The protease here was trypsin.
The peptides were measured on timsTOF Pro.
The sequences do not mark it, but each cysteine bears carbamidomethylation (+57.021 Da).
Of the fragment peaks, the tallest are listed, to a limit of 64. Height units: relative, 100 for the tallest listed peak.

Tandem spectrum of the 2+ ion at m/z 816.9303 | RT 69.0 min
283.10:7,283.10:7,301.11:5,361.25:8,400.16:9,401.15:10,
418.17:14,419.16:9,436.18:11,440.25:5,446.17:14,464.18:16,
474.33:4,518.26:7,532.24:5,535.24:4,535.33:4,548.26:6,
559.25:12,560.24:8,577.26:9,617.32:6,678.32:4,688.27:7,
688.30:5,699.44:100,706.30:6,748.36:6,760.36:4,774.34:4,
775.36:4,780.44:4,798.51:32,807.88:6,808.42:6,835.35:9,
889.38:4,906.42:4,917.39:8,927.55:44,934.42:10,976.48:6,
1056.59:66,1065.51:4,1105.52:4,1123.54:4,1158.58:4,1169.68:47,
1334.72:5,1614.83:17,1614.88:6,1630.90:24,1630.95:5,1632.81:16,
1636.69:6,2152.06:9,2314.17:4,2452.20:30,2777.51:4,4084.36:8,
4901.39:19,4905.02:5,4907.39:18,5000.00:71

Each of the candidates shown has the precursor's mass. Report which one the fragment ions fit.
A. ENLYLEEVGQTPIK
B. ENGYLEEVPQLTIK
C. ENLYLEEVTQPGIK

Chosen: B (ENGYLEEVPQLTIK). Matched fragment ions of the b and y series: 0 for A, 13 for B and 0 for C.

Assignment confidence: 99%
Fragment annotation:
m/z 699.44: y6
m/z 1056.59: y9
m/z 1169.68: y10
m/z 927.55: y8
m/z 798.51: y7
m/z 464.18: b4
m/z 446.17: b4-H2O
m/z 559.25: b5-H2O
m/z 436.18: a4
m/z 934.42: b8
m/z 835.35: b7
m/z 577.26: b5
m/z 560.24: b5-NH3
m/z 917.39: b8-NH3
m/z 361.25: y3
m/z 283.10: b3-H2O
m/z 706.30: b6
m/z 808.42: p-NH3²⁺
m/z 440.25: int(PQLT)
m/z 301.11: b3
m/z 688.30: b6-H2O
m/z 535.24: int(YLEE)
m/z 906.42: a8
m/z 474.33: y4
Probably co-isolated: LQGEVEDLMVDVER [z=2] - y4 518.26, y5 617.32, y6 748.36, y8 976.48, y9 1105.52